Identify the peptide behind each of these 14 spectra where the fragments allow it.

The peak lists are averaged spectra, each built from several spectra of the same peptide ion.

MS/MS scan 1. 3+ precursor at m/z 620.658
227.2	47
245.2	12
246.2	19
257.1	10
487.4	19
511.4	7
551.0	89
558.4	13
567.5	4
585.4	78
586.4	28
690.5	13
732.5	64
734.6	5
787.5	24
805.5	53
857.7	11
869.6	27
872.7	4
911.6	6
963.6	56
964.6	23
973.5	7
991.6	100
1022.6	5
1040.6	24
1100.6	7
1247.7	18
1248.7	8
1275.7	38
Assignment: VREWFSWHFPELVK (0.90)
Assignments: 246.2 y2; 585.4 y5; 732.5 y6; 869.6 y7; 805.5 b6; 991.6 b7; 1275.7 b9; 857.7 b13²⁺; 567.5 y5-H2O; 787.5 b6-H2O; 973.5 b7-H2O; 487.4 b7-H2O²⁺; 690.5 a5; 1100.6 a8; 1247.7 a9; 586.4 y5 iso1

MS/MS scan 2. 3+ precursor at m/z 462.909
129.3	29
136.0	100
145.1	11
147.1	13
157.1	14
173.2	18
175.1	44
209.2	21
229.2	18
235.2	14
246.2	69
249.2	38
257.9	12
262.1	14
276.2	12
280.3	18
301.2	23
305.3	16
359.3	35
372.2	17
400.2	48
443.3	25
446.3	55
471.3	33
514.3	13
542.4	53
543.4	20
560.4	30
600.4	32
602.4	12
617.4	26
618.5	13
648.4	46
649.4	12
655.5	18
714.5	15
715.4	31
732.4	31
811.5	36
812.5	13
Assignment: VYHAALN(deam)GNSLAR (0.98)
Assignments: 175.1 y1; 246.2 y2; 359.3 y3; 446.3 y4; 560.4 y5; 617.4 y6; 732.4 y7; 400.2 b3; 542.4 b5; 655.5 b6; 157.1 y1-H2O; 229.2 y2-NH3; 235.2 a2; 372.2 a3; 443.3 a4; 514.3 a5; 471.3 b4 or b9²⁺; 136.0 immonium Y; 618.5 y6 iso1

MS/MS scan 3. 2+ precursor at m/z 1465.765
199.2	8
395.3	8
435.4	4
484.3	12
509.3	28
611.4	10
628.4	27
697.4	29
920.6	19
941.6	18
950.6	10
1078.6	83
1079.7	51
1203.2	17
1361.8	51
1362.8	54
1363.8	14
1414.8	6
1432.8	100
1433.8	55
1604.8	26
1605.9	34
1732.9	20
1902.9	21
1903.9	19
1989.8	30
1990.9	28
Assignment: VVQSLTSLISGLQGDAPADSAGRPYVGGSK (0.90)
Assignments: 920.6 y9; 1078.6 y11; 1361.8 y14; 1432.8 y15; 1604.8 y17; 1732.9 y18; 1902.9 y20; 1989.8 y21; 199.2 b2; 628.4 b6; 941.6 b9; 1414.8 y15-H2O; 509.3 b5-H2O; 611.4 b6-NH3; 697.4 b7-H2O; 1079.7 y11 iso1; 1362.8 y14 iso1; 1433.8 y15 iso1; 1903.9 y20 iso1; 1990.9 y21 iso1

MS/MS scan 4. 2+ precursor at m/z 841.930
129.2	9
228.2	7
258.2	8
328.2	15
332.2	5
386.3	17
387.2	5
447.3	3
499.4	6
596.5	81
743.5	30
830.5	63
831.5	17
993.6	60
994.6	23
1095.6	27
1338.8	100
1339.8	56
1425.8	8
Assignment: VSASPFTYSFPLGPGR (0.99)
Assignments: 386.3 y4; 499.4 y5; 596.5 y6; 743.5 y7; 830.5 y8; 993.6 y9; 1338.8 y12; 1425.8 y13; 258.2 b3; 328.2 b4-NH3; 387.2 y4 iso1; 831.5 y8 iso1; 994.6 y9 iso1; 1339.8 y12 iso1

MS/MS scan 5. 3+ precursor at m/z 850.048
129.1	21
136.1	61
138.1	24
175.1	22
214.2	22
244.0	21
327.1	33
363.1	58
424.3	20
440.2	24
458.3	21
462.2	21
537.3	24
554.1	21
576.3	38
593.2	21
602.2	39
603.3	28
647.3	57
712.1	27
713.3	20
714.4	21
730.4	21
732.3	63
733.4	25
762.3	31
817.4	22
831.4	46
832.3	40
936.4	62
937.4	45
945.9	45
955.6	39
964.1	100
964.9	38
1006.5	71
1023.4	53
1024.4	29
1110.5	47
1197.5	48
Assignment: YSSLGLPSSSQ(deam)DQSSSSSDANVSTR (0.55); alternatively YSSLGLPSSSQDQ(deam)SSSSSDANVSTR (0.45)
Assignments for the leading candidate: 175.1 y1; 363.1 y3; 462.2 y4; 576.3 y5; 647.3 y6; 762.3 y7; 936.4 y9; 1023.4 y10; 1110.5 y11; 1197.5 y12; 964.1 y19²⁺; 593.2 a6; 136.1 immonium Y; 937.4 y9 iso1; 1024.4 y10 iso1

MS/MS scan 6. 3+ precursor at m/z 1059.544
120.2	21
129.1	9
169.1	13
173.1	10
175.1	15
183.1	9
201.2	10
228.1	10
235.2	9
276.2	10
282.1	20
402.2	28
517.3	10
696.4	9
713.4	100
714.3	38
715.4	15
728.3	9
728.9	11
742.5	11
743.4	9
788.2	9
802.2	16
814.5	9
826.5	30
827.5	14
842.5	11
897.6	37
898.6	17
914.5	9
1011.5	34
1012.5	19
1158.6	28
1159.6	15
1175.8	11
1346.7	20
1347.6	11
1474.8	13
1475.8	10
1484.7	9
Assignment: VTVFQQPHYLQN(deam)FVQSTFNALPVDQVR (0.25); alternatively VTVFQ(deam)QPHYLQNFVQSTFNALPVDQVR (0.20); alternatively VTVFQQ(deam)PHYLQNFVQSTFNALPVDQVR (0.20); alternatively VTVFQQPHYLQ(deam)NFVQSTFNALPVDQVR (0.20)
Species: Zea mays
Assignments for the leading candidate: 175.1 y1; 402.2 y3; 517.3 y4; 713.4 y6; 826.5 y7; 897.6 y8; 1011.5 y9; 1158.6 y10; 1346.7 y12; 1474.8 y13; 201.2 b2; 802.2 b13²⁺; 696.4 y6-NH3; 183.1 b2-H2O; 282.1 b3-H2O; 173.1 a2; 728.9 b12²⁺ or y13-H2O²⁺; 120.2 immonium F; 714.3 y6 iso1; 827.5 y7 iso1; 898.6 y8 iso1; 1012.5 y9 iso1; 1159.6 y10 iso1; 1347.6 y12 iso1; 1475.8 y13 iso1

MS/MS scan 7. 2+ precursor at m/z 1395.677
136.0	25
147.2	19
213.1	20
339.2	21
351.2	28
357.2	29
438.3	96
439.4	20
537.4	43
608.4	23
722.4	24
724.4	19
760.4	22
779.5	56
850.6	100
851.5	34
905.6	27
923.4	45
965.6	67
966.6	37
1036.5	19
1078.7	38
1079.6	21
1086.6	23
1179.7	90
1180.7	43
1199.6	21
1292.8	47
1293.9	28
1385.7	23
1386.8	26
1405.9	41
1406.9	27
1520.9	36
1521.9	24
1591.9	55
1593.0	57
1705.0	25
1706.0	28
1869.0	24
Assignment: YPDGSSTSGAYIADLLTLDAGNAVSGFK (0.99)
Assignments: 147.2 y1; 351.2 y3; 438.3 y4; 537.4 y5; 608.4 y6; 722.4 y7; 779.5 y8; 850.6 y9; 965.6 y10; 1078.7 y11; 1179.7 y12; 1292.8 y13; 1405.9 y14; 1520.9 y15; 1591.9 y16; 1705.0 y17; 923.4 b10; 1086.6 b11; 1199.6 b12; 1385.7 b14; 905.6 b10-H2O; 1386.8 p-H2O²⁺; 439.4 y4 iso1; 851.5 y9 iso1; 966.6 y10 iso1; 1079.6 y11 iso1; 1180.7 y12 iso1; 1293.9 y13 iso1; 1406.9 y14 iso1; 1521.9 y15 iso1; 1593.0 y16 iso1; 1706.0 y17 iso1

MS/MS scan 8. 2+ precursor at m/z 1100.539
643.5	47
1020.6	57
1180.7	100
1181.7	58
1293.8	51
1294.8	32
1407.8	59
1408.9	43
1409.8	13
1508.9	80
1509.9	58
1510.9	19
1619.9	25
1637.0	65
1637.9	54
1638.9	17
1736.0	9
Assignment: YDDAVQTNLC(cam)TIYLQQVR (0.90)
Assignments: 643.5 y5; 1020.6 y8; 1180.7 y9; 1293.8 y10; 1407.8 y11; 1508.9 y12; 1637.0 y13; 1736.0 y14; 1619.9 y13-NH3; 1181.7 y9 iso1; 1294.8 y10 iso1; 1408.9 y11 iso1; 1509.9 y12 iso1; 1637.9 y13 iso1

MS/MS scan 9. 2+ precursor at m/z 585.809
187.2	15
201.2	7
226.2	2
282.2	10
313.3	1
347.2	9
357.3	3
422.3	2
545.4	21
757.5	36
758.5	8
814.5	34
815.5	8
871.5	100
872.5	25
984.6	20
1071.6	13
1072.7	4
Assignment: VSLGGPDVVDGR (0.99)
Assignments: 347.2 y3; 545.4 y5; 757.5 y7; 814.5 y8; 871.5 y9; 984.6 y10; 1071.6 y11; 187.2 b2; 357.3 b4; 282.2 b3-H2O; 758.5 y7 iso1; 815.5 y8 iso1; 872.5 y9 iso1; 1072.7 y11 iso1

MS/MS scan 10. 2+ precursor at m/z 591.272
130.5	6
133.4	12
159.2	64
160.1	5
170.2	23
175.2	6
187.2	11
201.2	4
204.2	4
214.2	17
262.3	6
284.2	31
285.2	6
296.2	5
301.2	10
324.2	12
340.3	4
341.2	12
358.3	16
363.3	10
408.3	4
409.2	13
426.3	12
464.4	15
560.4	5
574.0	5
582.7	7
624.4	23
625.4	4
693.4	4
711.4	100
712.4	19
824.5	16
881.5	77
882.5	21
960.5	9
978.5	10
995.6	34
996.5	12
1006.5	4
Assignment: WNGISC(cam)TTSR (0.99)
Assignments: 175.2 y1; 262.3 y2; 363.3 y3; 464.4 y4; 624.4 y5; 711.4 y6; 824.5 y7; 881.5 y8; 995.6 y9; 301.2 b2; 358.3 b3; 693.4 y6-H2O; 978.5 y9-NH3; 284.2 b2-NH3; 340.3 b3-H2O; 341.2 b3-NH3; 625.4 y5 iso1; 712.4 y6 iso1; 882.5 y8 iso1; 996.5 y9 iso1

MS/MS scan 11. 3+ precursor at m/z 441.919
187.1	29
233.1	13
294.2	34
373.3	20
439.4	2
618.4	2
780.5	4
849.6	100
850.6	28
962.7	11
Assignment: YPTLPVVELHR (0.60)
Assignments: 849.6 y7; 962.7 y8; 294.2 y2-H2O; 233.1 a2; 850.6 y7 iso1

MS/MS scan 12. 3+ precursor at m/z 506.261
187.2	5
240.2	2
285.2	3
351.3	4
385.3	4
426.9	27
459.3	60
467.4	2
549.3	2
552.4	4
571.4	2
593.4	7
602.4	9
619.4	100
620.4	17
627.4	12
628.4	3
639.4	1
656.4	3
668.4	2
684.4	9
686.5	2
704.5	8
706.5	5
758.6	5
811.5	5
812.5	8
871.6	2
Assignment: YHINVGTLC(cam)GQVR (0.90)
Assignments: 459.3 y4; 619.4 y5; 552.4 y10²⁺; 627.4 b5; 684.4 b6; 385.3 y3-NH3; 602.4 y5-NH3; 668.4 y12-H2O²⁺; 549.3 b10-H2O²⁺; 620.4 y5 iso1; 628.4 b5 iso1

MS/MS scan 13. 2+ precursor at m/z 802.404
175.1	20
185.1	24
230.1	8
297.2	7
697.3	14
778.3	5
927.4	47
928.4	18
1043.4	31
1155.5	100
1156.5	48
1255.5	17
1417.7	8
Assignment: VSYVLDTEDFLFR (0.99)
Assignments: 175.1 y1; 697.3 y5; 927.4 y7; 1155.5 y9; 1417.7 y11; 778.3 b7; 928.4 y7 iso1; 1156.5 y9 iso1

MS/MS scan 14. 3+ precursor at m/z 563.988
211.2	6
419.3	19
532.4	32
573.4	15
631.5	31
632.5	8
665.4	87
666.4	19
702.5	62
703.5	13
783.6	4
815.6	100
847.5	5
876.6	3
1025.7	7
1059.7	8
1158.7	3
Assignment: YRPTM(ox)PILAVIFPR (0.90)
Assignments: 419.3 y3; 532.4 y4; 631.5 y5; 702.5 y6; 815.6 y7; 1025.7 y9; 665.4 b5; 1059.7 b9; 1158.7 b10; 847.5 a7; 632.5 y5 iso1; 666.4 b5 iso1; 703.5 y6 iso1

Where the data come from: Sample origin: Zea mays. Fragmentation type: HCD. The fragment scans are low resolution (about ±0.5 m/z).